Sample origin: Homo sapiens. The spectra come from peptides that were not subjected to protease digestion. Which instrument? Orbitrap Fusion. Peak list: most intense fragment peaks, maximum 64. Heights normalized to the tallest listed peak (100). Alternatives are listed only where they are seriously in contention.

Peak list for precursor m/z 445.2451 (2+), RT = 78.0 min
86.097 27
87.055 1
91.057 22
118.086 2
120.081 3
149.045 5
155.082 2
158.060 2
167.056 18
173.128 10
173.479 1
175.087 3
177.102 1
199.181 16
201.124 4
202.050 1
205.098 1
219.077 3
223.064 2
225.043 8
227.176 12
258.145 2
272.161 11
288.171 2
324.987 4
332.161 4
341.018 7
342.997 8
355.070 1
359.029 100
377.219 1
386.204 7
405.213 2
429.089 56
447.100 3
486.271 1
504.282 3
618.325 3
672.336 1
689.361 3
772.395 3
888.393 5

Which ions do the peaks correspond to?
y1 (118.086); y3 (272.161); y4 (386.204); y7 (689.361); b2 (201.124); b3 (258.145); b4 (405.213); b5 (504.282); b6 (618.325); b8 (772.395); y7-NH3 (672.336); b5-H2O (486.271); a2 (173.128); a4 (377.219); imm L/I (86.097); imm N (87.055); imm F (120.081)

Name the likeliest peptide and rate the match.
SLGFVNPGV
Match confidence: 0.99
Runners-up: none

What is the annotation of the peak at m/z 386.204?
m/z 386.204: y4, the last 4 residues (NPGV), charge 1+.

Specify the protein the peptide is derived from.
Tetratricopeptide repeat protein 14 (TTC14, Q96N46), residues 254 to 262.

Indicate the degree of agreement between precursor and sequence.
Using the theoretical m/z of 445.2425, one obtains an error of +5.8 ppm.